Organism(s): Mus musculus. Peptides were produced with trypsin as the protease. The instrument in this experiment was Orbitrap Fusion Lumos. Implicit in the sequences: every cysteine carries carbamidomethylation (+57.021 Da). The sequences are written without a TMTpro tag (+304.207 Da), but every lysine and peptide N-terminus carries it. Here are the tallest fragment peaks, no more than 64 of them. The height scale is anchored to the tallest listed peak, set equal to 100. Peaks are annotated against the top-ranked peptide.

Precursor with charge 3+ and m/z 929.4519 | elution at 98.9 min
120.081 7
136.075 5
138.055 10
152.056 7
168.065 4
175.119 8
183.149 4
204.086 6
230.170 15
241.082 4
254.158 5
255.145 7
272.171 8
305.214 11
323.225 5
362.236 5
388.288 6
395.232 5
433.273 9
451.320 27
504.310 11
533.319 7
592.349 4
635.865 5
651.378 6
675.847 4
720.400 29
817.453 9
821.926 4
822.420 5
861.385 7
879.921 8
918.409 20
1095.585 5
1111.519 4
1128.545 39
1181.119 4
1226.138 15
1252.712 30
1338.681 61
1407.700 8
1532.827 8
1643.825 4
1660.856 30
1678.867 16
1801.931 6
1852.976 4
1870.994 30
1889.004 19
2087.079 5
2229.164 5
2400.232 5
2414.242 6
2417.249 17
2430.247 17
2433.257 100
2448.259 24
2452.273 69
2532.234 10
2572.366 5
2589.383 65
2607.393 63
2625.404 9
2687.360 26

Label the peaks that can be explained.
175.12: y1
272.17: y2
861.39: y8
918.41: y9
1128.55: y11
1338.68: y13
879.92: y16²⁺
362.24: b1
433.27: b2
504.31: b3
651.38: b4
255.15: y2-NH3
1111.52: y11-NH3
1407.70: y14-H3PO4
1660.86: y16-H3PO4
1870.99: y18-H3PO4
720.40: b5-H3PO4
817.45: b6-H3PO4
592.35: b9-H3PO4²⁺
675.85: b10-H3PO4²⁺
120.08: imm(F)
305.21: cleaved tag

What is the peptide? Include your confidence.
{"GAAFS[Phospho]PIPRS[Phospho]PLPIGPSSCASPR": "99%"}

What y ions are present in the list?
y1, y2, y8, y9, y11, y13 and y16.

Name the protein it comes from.
Isoform 2 of Synaptopodin (Synpo, Q8CC35-2), residues 815 to 837; number of other genes with the same peptide: 2.

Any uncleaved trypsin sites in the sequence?
The peptide has 1, after R9.

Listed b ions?
b1, b2, b3 and b4.